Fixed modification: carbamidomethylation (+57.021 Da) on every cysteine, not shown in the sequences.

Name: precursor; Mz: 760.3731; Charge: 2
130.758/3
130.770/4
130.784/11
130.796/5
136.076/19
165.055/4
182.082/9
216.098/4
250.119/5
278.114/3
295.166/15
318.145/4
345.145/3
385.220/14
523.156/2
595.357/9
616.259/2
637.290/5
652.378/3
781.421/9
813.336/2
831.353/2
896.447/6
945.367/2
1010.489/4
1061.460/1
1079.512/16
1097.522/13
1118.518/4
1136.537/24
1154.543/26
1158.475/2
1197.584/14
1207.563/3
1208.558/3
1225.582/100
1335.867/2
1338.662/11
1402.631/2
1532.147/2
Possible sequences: {"RVEPLGEDNSGALY": "99%"}
PTMs: none; Matched intensity: 82%; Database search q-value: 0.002; Protein: Chromatin remodeling regulator CECR2 (CECR2, Q9BXF3); Residues: 143-156; Species: Homo sapiens; Observed mass: 1518.732 Da; Stretches of unproven order: R1-E3, P4-L5
Marked peaks: 1225.582 [b12], 1154.543 [b11], 1136.537 [b11-H2O], 136.076 [immonium Y], 1079.512 [b10-H2O], 295.166 [y2], 1197.584 [a12], 385.220 [b3], 1097.522 [b10], 1338.662 [b13], 595.357 [b5], 182.082 [y1], 781.421 [b7], 896.447 [b8], 1010.489 [b9], 216.098 [SGA internal], 1208.558 [b12-NH3], 1207.563 [b12-H2O], 652.378 [b6]

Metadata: The origin of the sample is Homo sapiens. No protease was used to prepare these peptides. The spectra were recorded on Q Exactive HF.